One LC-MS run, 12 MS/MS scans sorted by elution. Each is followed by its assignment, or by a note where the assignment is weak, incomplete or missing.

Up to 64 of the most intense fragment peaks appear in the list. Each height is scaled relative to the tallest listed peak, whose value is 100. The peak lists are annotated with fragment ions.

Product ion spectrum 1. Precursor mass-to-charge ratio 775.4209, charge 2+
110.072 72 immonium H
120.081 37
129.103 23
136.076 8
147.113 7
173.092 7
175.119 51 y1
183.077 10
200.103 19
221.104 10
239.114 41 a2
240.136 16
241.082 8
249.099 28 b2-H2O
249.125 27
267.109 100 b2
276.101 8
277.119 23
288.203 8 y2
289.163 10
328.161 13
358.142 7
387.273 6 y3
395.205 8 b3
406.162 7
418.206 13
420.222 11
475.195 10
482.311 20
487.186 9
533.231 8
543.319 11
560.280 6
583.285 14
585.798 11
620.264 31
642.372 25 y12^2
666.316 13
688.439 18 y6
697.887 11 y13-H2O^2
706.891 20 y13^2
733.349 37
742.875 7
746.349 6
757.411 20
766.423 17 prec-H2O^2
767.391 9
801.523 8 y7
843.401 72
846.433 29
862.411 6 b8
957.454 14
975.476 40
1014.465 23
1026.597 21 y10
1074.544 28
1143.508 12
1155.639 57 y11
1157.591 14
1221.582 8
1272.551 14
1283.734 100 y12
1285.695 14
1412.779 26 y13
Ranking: {"HEKED[-18.0106]GAISTIVLR": "probable"}
Monoisotopic mass: 1548.8260 Da
Bond coverage: 9 of 13
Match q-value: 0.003
Taxon: Homo sapiens

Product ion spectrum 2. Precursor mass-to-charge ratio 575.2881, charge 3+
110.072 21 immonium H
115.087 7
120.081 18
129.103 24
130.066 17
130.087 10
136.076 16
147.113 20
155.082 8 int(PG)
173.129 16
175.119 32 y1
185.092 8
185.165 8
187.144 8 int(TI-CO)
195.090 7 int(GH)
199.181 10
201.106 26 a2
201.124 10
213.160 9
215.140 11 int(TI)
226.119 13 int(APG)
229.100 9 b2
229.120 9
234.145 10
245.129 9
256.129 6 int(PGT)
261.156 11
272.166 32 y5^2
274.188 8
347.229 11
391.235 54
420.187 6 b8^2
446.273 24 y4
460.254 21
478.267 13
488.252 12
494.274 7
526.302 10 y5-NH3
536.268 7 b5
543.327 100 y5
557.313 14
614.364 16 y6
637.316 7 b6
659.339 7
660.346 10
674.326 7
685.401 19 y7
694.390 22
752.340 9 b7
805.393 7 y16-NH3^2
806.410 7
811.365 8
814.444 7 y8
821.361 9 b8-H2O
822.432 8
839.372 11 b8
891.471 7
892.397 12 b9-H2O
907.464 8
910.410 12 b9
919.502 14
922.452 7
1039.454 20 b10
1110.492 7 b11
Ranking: {"[+26.0157]-AMIGHTDSAEAAPGTIR": "favoured"}

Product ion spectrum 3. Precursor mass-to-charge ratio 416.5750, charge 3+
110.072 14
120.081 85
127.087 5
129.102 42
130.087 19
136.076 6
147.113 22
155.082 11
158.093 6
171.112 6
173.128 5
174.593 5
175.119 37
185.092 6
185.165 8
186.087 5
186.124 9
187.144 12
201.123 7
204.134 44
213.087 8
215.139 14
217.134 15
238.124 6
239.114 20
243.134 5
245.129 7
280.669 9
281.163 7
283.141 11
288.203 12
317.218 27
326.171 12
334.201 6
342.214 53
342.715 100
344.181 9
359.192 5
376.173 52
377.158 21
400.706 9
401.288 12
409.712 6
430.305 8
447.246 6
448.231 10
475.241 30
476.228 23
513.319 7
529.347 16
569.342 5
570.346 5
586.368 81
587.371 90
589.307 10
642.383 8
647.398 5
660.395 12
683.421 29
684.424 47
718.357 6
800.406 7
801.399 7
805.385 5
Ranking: no confident match

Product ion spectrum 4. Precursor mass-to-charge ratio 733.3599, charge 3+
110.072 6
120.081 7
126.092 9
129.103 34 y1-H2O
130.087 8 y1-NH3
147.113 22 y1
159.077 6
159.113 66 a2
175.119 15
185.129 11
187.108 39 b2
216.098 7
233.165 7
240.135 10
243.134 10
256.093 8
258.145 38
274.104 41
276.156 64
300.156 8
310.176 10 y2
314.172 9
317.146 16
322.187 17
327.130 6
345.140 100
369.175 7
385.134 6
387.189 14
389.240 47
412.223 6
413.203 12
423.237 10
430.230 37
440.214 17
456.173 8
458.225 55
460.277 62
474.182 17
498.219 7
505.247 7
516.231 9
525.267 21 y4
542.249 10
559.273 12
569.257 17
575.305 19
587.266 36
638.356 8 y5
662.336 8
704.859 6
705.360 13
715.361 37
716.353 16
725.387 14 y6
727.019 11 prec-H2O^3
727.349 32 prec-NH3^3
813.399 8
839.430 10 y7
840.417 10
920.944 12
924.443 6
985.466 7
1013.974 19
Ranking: {"SVVSLKNEEENENSISQYK at M+1": "favoured"}

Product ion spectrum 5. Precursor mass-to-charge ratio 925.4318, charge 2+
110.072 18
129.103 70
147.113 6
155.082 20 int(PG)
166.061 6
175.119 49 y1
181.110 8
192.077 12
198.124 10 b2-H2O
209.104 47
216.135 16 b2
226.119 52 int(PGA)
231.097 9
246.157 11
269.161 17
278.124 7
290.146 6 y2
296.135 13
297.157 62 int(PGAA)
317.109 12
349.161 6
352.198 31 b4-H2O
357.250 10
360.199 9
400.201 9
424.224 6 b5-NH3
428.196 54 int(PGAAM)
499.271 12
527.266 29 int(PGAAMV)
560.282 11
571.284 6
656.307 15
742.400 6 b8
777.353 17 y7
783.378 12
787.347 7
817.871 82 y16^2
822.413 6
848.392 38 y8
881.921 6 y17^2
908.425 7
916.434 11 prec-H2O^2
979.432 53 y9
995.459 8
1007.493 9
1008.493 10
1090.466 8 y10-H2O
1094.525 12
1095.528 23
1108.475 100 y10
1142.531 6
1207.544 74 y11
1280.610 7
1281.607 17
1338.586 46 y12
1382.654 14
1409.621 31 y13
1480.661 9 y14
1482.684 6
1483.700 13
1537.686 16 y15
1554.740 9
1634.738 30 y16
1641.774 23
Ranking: {"SKPGAAMVEMAD[-18.0106]GYAVDR": "favoured"}

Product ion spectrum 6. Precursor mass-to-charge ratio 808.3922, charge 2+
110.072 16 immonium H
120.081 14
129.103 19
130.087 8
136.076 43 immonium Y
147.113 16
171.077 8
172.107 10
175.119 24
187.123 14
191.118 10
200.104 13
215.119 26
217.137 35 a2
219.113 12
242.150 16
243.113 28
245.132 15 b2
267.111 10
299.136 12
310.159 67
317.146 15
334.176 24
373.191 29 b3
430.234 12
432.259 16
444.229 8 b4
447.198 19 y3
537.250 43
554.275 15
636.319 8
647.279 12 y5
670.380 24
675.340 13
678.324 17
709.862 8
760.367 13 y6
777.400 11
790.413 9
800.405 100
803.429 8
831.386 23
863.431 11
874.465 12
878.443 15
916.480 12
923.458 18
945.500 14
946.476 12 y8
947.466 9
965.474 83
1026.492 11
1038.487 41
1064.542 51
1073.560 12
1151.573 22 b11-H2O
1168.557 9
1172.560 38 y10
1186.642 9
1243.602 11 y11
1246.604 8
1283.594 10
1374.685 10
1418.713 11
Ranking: {"MLQAPESVLAEHYQ": "secure"}
Monoisotopic mass: 1614.7712 Da
Bond coverage: 7 of 13
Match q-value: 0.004
Taxon: Homo sapiens

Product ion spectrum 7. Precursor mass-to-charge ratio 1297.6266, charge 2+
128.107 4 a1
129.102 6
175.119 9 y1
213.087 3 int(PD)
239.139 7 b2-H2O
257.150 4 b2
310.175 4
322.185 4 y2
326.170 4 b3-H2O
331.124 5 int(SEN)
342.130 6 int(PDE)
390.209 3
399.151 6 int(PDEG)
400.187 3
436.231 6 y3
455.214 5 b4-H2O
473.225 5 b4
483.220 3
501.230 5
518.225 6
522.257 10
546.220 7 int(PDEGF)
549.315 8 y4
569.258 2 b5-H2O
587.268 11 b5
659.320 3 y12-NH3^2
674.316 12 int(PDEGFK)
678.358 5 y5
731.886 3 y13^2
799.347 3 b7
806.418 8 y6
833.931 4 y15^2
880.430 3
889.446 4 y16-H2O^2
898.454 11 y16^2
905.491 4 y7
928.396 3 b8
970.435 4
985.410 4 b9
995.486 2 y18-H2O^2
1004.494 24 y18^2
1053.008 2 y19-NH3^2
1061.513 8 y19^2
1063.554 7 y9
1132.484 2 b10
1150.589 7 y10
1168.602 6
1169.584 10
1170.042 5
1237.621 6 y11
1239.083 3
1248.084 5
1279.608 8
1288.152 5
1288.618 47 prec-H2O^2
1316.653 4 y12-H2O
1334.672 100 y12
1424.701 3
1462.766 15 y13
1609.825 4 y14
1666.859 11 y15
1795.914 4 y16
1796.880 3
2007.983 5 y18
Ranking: {"[+42.0106]-ITSENPDEGFKPSSGTVQELNFR": "probable"}
Monoisotopic mass: 2593.2296 Da
Bond coverage: 18 of 22
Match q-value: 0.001

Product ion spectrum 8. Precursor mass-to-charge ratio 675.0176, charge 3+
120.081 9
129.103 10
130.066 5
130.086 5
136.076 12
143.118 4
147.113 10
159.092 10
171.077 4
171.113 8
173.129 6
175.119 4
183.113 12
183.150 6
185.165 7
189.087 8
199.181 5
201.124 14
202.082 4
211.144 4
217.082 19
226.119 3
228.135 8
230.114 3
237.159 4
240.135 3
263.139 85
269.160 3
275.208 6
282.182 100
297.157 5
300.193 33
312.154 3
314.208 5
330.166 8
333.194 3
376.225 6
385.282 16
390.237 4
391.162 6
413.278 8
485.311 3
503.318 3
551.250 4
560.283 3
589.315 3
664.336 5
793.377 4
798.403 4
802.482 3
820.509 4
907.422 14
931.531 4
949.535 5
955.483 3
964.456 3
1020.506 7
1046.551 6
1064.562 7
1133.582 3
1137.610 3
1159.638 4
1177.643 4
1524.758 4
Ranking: no reliable match

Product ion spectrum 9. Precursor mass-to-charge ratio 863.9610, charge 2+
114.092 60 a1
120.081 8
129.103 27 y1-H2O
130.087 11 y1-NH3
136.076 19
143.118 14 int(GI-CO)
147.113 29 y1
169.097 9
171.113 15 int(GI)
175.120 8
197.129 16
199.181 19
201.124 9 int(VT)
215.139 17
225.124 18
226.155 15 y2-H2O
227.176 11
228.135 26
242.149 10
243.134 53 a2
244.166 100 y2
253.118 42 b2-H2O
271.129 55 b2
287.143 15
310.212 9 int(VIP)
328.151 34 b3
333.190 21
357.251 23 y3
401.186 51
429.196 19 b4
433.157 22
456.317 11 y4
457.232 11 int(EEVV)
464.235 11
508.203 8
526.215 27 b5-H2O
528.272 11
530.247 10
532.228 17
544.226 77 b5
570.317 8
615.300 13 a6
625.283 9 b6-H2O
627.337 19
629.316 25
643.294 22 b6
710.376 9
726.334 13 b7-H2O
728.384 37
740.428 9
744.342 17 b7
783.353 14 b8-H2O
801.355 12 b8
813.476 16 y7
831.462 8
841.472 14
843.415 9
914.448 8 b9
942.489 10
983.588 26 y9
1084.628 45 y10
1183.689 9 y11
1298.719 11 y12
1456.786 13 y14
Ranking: {"[+42.0106]-VEGTDVTGIEEVVIPK": "probable"}
Monoisotopic mass: 1725.9036 Da
Bond coverage: 12 of 15
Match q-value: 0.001
Taxon: Homo sapiens

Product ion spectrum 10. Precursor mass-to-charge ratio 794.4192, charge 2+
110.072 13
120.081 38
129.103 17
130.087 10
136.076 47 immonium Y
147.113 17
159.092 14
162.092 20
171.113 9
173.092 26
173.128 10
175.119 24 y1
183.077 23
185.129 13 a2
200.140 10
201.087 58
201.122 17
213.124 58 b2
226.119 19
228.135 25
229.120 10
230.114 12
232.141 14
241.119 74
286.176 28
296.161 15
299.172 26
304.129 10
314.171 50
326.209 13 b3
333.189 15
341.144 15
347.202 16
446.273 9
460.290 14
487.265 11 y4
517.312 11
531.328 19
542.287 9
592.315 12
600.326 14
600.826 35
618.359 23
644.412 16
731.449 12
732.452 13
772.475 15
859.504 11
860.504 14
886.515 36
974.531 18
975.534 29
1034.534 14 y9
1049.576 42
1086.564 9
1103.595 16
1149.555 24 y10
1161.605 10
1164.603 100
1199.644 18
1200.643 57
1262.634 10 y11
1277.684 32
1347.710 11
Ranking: {"[+42.0106]-IGIIDGEYVVNPTR": "outside chance"}

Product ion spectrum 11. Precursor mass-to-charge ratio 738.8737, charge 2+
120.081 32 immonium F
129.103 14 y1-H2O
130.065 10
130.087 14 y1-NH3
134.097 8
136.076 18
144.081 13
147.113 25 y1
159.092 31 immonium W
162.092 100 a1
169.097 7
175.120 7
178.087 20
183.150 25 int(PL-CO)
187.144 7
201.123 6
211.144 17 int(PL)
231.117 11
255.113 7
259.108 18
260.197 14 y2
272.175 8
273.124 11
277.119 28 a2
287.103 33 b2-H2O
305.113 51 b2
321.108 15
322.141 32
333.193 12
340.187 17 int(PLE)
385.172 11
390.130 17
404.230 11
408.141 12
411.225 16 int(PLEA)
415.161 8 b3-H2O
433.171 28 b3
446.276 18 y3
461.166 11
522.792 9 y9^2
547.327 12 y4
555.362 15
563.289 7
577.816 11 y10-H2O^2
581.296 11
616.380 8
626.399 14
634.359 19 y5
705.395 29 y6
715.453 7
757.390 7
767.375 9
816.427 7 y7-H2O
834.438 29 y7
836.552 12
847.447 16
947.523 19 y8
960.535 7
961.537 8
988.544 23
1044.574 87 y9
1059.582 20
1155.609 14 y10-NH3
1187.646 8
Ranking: {"[+42.0106]-FDQPLEASTWLK": "favoured"}

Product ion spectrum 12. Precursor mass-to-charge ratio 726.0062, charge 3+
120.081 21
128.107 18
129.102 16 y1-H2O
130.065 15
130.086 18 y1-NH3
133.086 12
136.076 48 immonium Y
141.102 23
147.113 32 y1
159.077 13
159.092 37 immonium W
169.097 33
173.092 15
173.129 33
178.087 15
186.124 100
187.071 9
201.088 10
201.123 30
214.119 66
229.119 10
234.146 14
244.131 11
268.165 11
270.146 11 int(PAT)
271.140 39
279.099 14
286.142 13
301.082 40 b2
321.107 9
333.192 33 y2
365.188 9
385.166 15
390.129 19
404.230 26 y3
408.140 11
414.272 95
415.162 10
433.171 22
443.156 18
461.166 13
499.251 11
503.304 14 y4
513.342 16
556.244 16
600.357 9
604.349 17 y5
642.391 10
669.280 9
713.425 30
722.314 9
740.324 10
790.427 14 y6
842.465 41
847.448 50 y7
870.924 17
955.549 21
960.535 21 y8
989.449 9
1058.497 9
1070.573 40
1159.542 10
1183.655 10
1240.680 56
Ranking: {"YDSAPATDGSGTALGWTVAWK + a sodium ion in place of a proton (+21.982 Da) (site open)": "uncertain"}

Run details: Species of origin: Homo sapiens. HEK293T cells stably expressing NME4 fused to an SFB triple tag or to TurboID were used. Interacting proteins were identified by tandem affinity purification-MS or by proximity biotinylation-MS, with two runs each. Sample details: strain: HEK293T; material: cells; treatment: bait: NME4. Peptides were produced with trypsin as the protease. Instrument: Q Exactive HF, HCD.